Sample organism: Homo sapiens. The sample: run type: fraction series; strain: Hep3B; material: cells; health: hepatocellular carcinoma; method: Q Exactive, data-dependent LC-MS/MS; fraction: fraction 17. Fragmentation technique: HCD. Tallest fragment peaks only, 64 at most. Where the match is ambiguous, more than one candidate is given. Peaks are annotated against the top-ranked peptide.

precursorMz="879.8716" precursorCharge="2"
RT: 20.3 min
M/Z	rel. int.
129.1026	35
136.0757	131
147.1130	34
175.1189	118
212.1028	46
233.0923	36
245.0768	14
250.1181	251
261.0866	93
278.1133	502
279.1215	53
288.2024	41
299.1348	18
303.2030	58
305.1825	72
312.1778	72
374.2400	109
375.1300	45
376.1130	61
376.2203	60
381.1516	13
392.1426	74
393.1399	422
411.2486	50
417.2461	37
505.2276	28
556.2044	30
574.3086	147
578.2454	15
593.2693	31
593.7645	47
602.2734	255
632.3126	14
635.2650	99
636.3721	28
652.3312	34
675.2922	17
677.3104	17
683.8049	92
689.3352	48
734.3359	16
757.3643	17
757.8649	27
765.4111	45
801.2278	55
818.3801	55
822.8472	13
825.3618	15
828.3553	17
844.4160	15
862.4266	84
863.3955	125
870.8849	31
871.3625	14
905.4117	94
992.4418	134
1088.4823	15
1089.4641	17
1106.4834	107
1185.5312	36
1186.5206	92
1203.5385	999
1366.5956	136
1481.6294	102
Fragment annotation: {"175.1189": "y1", "312.1778": "y2", "411.2486": "y3", "574.3086": "y4", "689.3352": "y5", "818.3801": "y6", "905.4117": "y7", "992.4418": "y8", "1106.4834": "y9", "1203.5385": "y10", "602.2734": "y10^2+", "1366.5956": "y11", "683.8049": "y11^2+", "1481.6294": "y12", "822.8472": "y13^2+", "278.1133": "b2", "393.1399": "b3", "556.2044": "b4", "1088.4823": "y9-H2O", "1089.4641": "y9-NH3", "1185.5312": "y10-H2O", "1186.5206": "y10-NH3", "593.2693": "y10-H2O^2+", "593.7645": "y10-NH3^2+", "675.2922": "y11-NH3^2+", "261.0866": "b2-NH3", "375.1300": "b3-H2O", "376.1130": "b3-NH3", "250.1181": "a2", "871.3625": "p-NH3^2+", "212.1028": "internal-PN", "245.0768": "internal-ED", "299.1348": "internal-PNS", "136.0757": "imm. Y"}
Putative peptide: NYDYPNSSEDYVHR (confidence 99%)
Modifications: none | Chemical formula: C76H103N21O28 | Theoretical neutral mass: 1757.7281 Da | Precursor error: +0.3 ppm | Bond coverage: 13 of 13 | Species: Homo sapiens | Observed mass: 1757.729 Da | Order taken from the database: none